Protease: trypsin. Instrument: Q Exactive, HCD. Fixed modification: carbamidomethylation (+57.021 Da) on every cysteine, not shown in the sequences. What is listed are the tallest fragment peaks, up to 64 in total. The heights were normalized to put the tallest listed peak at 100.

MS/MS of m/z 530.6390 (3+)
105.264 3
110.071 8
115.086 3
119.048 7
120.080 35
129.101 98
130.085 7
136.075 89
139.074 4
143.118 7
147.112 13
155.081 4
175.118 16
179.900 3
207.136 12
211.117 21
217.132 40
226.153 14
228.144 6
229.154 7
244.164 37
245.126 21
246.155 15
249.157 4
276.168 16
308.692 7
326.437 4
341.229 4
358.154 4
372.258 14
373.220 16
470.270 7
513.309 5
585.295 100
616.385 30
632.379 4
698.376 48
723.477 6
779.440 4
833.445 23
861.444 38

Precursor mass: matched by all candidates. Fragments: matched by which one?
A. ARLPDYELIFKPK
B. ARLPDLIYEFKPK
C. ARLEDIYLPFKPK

C.

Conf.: 99%
Ions assigned:
120.080	immonium F
129.101	y1-H2O
130.085	y1-NH3
136.075	immonium Y
147.112	y1
211.117	b2-NH3
217.132	int. PF-CO
226.153	y2-H2O
228.144	b2
244.164	y2
245.126	int. PF
276.168	int. FK
308.692	y5++
341.229	b3
372.258	y3
373.220	int. PFK
470.270	b4
585.295	b5
616.385	y5
698.376	b6
833.445	a7
861.444	b7